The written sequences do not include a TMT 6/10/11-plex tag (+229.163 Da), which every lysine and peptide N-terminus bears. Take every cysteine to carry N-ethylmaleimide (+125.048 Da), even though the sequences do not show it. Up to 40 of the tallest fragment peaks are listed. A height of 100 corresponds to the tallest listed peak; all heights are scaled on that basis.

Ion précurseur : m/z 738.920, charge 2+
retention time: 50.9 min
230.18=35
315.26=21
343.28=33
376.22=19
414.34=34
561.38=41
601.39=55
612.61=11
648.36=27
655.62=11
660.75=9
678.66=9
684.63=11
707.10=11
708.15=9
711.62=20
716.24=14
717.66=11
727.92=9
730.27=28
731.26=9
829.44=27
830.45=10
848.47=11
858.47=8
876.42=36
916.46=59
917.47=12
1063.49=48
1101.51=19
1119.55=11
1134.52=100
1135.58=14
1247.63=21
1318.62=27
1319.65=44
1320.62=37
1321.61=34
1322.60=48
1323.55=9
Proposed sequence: IAFSCPQK
Assignment confidence: almost certain, 99%
Runners-up: none
Mods: only the fixed ones
Formula: C62[13C]8H111N13[15N]2O17S
Bonds covered: 6 of 7
Neutral mass: 1475.825 Da
Fragment ions:
315.26	a1
343.28	b1
376.22	y1
414.34	b2
561.38	b3
601.39	y3
648.36	b4
829.44	y4
830.45	y4 13C
848.47	a5
858.47	b5-H2O
876.42	b5
916.46	y5
917.47	y5 13C
1063.49	y6
1101.51	b7
1134.52	y7
1135.58	y7 13C

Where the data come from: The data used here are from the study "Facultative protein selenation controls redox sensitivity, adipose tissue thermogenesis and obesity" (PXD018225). The sample was obtained from Mus musculus. Digestion of the proteins employed trypsin. Spectra from LTQ Orbitrap Velos, fragmentation method CID. Fragment masses are of low resolution, good to about 0.5 m/z.